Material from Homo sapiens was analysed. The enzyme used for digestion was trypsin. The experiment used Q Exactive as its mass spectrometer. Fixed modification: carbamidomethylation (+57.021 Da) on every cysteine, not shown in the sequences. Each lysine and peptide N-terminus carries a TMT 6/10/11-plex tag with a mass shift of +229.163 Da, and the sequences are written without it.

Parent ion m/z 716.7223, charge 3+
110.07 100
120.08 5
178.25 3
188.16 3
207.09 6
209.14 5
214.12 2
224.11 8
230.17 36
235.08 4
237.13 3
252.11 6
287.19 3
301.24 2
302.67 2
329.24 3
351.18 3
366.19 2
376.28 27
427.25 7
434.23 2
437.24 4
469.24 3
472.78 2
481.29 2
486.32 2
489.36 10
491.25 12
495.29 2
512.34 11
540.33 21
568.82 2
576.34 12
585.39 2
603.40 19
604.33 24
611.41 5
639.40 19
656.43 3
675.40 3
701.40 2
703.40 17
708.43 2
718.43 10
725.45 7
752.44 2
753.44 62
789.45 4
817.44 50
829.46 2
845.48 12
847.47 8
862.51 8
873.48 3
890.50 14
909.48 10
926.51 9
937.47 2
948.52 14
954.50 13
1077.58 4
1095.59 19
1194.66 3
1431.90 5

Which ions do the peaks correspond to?
376.28 (y1); 489.36 (y2); 603.40 (y3); 718.43 (y4); 847.47 (y5); 948.52 (y6); 1095.59 (y7); 1194.66 (y8); 829.46 (y12++); 287.19 (b1); 434.23 (b2); 491.25 (b3); 604.33 (b4); 703.40 (b5); 817.44 (b6); 954.50 (b7); 585.39 (y3-H2O); 701.40 (y4-NH3); 1077.58 (y7-H2O); 427.25 (b3-CH4SO); 540.33 (b4-CH4SO); 639.40 (b5-CH4SO); 753.44 (b6-CH4SO); 890.50 (b7-CH4SO); 937.47 (b7-NH3); 469.24 (b7-NH3++); 576.34 (a4); 675.40 (a5); 789.45 (a6); 926.51 (a7); 209.14 (internal HV-CO); 214.12 (internal VN); 224.11 (internal NH-CO); 237.13 (internal HV); 252.11 (internal NH); 351.18 (internal VNH); 110.07 (H immonium); 120.08 (F immonium); 230.17 (tag ion)

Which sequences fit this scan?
{"GM(+15.99)GLVNHVFTEDNLK": 0.99}